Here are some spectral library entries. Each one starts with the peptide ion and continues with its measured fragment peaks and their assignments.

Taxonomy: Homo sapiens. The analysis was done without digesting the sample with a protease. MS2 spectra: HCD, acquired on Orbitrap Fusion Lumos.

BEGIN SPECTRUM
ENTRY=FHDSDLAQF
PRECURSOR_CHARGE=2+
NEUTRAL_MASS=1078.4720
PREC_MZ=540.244
|| M/Z || Relative || Ion ||
|| 110.071 || 831 || imm(H) ||
|| 120.081 || 4243 || imm(F) ||
|| 129.102 || 1234 ||  ||
|| 132.102 || 1084 ||  ||
|| 136.076 || 1361 ||  ||
|| 166.053 || 3750 ||  ||
|| 166.086 || 5552 || y1 ||
|| 200.103 || 978 || AQ internal ||
|| 213.087 || 1437 ||  ||
|| 215.139 || 504 ||  ||
|| 231.113 || 1110 ||  ||
|| 233.128 || 1472 ||  ||
|| 237.123 || 1449 ||  ||
|| 243.109 || 892 ||  ||
|| 243.134 || 696 ||  ||
|| 245.186 || 527 ||  ||
|| 249.160 || 609 ||  ||
|| 253.093 || 541 || HD internal ||
|| 259.075 || 694 ||  ||
|| 261.123 || 1174 ||  ||
|| 275.125 || 771 ||  ||
|| 276.134 || 2991 || y2-H2O ||
|| 277.085 || 3386 ||  ||
|| 277.118 || 3750 || y2-NH3 ||
|| 285.135 || 1359 || b2 ||
|| 294.144 || 855 || y2 ||
|| 295.096 || 824 ||  ||
|| 295.165 || 446 ||  ||
|| 330.166 || 506 ||  ||
|| 344.159 || 1016 ||  ||
|| 348.157 || 606 || y3-NH3 ||
|| 354.200 || 431 ||  ||
|| 358.136 || 1198 ||  ||
|| 379.677 || 435 ||  ||
|| 380.178 || 485 ||  ||
|| 390.150 || 702 ||  ||
|| 392.218 || 1556 ||  ||
|| 392.691 || 486 ||  ||
|| 393.674 || 508 || b7++ ||
|| 400.162 || 765 || b3 ||
|| 408.182 || 622 ||  ||
|| 418.231 || 1248 ||  ||
|| 455.151 || 657 || HDSD internal ||
|| 471.221 || 428 ||  ||
|| 554.257 || 576 ||  ||
|| 568.236 || 556 ||  ||
|| 584.210 || 997 || b5-H2O ||
|| 602.221 || 4641 || b5 ||
|| 608.331 || 1003 ||  ||
|| 636.299 || 543 ||  ||
|| 639.272 || 880 ||  ||
|| 659.326 || 524 ||  ||
|| 669.306 || 1248 ||  ||
|| 673.257 || 1213 ||  ||
|| 687.317 || 4346 ||  ||
|| 697.292 || 643 || b6-H2O ||
|| 707.395 || 1610 ||  ||
|| 715.305 || 10000 || b6 ||
|| 758.347 || 1580 || a7 ||
|| 768.332 || 1125 || b7-H2O ||
|| 786.342 || 7134 || b7 ||
|| 803.431 || 555 ||  ||
|| 835.453 || 1691 ||  ||
|| 914.401 || 2097 || b8 ||
END SPECTRUM
Assignment confidence: 99%

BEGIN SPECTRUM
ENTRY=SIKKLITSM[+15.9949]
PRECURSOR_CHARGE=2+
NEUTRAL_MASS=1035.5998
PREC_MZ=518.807
|| M/Z || Relative || Ion ||
|| 110.071 || 692 ||  ||
|| 120.081 || 1121 ||  ||
|| 129.102 || 2085 ||  ||
|| 136.076 || 1776 ||  ||
|| 149.045 || 1992 ||  ||
|| 165.054 || 595 ||  ||
|| 166.053 || 2114 || y1 ||
|| 166.086 || 1106 ||  ||
|| 171.076 || 538 ||  ||
|| 173.128 || 2778 || a2 ||
|| 175.087 || 446 ||  ||
|| 178.216 || 428 ||  ||
|| 182.081 || 755 ||  ||
|| 189.087 || 650 || y2-CH4SO ||
|| 199.108 || 356 ||  ||
|| 201.123 || 545 || b2 ||
|| 217.082 || 385 ||  ||
|| 221.084 || 577 ||  ||
|| 223.064 || 539 ||  ||
|| 239.095 || 690 ||  ||
|| 242.150 || 471 ||  ||
|| 253.085 || 2083 || y2 ||
|| 265.118 || 546 ||  ||
|| 276.134 || 630 ||  ||
|| 277.118 || 961 ||  ||
|| 281.051 || 3367 ||  ||
|| 295.165 || 360 ||  ||
|| 299.062 || 10000 ||  ||
|| 301.130 || 720 ||  ||
|| 330.202 || 1010 ||  ||
|| 341.019 || 509 ||  ||
|| 344.976 || 1726 ||  ||
|| 354.132 || 828 || y3 ||
|| 359.028 || 1555 ||  ||
|| 372.166 || 512 ||  ||
|| 415.036 || 3992 ||  ||
|| 418.747 || 738 || y7++ ||
|| 453.233 || 568 ||  ||
|| 483.366 || 374 || IKKL internal ||
|| 486.808 || 1732 || precursor-CH4SO++ ||
|| 491.291 || 565 ||  ||
|| 509.695 || 426 ||  ||
|| 510.274 || 388 ||  ||
|| 510.733 || 426 ||  ||
|| 557.248 || 388 ||  ||
|| 570.298 || 731 ||  ||
|| 570.398 || 715 || b5 ||
|| 584.414 || 558 ||  ||
|| 614.264 || 603 ||  ||
|| 637.689 || 381 ||  ||
|| 647.016 || 393 ||  ||
|| 671.445 || 643 ||  ||
|| 683.483 || 1315 || b6 ||
|| 707.358 || 1740 ||  ||
|| 708.395 || 677 || y6 ||
|| 724.446 || 506 ||  ||
|| 725.284 || 1035 ||  ||
|| 743.302 || 1881 ||  ||
|| 772.493 || 580 || y7-CH4SO ||
|| 784.532 || 789 || b7 ||
|| 836.489 || 2510 || y7 ||
|| 856.383 || 698 ||  ||
|| 871.369 || 377 ||  ||
|| 871.561 || 670 || b8 ||
END SPECTRUM
Assignment confidence: 99%